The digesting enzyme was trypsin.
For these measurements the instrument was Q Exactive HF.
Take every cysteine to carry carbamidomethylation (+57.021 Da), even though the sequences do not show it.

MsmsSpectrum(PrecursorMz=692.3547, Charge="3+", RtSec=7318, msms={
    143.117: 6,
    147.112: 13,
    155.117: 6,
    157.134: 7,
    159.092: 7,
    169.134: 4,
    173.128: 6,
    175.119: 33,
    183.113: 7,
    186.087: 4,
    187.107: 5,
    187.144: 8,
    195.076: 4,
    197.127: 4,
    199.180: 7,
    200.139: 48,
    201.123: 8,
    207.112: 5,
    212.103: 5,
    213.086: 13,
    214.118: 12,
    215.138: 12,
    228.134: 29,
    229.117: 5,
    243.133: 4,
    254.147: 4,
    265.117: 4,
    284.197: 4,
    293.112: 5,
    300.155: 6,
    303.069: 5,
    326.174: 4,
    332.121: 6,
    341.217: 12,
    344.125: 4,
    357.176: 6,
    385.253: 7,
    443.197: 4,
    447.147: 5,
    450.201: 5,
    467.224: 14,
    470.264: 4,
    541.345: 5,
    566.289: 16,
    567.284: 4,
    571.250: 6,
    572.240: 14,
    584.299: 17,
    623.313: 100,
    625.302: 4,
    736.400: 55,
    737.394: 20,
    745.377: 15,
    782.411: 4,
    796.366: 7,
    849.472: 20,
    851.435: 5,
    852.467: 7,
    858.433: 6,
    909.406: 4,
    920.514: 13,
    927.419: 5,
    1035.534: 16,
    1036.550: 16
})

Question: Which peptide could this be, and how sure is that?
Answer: NILENPDMLDALIGVYER (confidence 99%)

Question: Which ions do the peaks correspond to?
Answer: 175.119 -> y1, 467.224 -> y3, 566.289 -> y4, 623.313 -> y5, 736.400 -> y6, 849.472 -> y7, 920.514 -> y8, 1035.534 -> y9, 228.134 -> b2, 341.217 -> b3, 470.264 -> b4, 584.299 -> b5, 927.419 -> b8, 450.201 -> y3-NH3, 567.284 -> b5-NH3, 909.406 -> b8-H2O, 200.139 -> a2, 201.123 -> internal LD-CO, 212.103 -> internal NP, 213.086 -> internal PD, 215.138 -> internal LE-CO, 229.117 -> internal LD, 243.133 -> internal LE, 265.117 -> internal YE-CO, 284.197 -> internal LIG, 293.112 -> internal YE, 300.155 -> internal LDA, 344.125 -> internal PDM, 357.176 -> internal LEN, 572.240 -> internal PDMLD

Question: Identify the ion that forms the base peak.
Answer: For m/z 623.313, the assignment is y5: the last 5 residues (GVYER), charge 1+.

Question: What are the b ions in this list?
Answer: b2, b3, b4, b5 and b8.

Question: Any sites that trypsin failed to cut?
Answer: The peptide contains none.

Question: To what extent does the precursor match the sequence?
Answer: Using the theoretical m/z of 692.3541, one obtains an error of +0.9 ppm.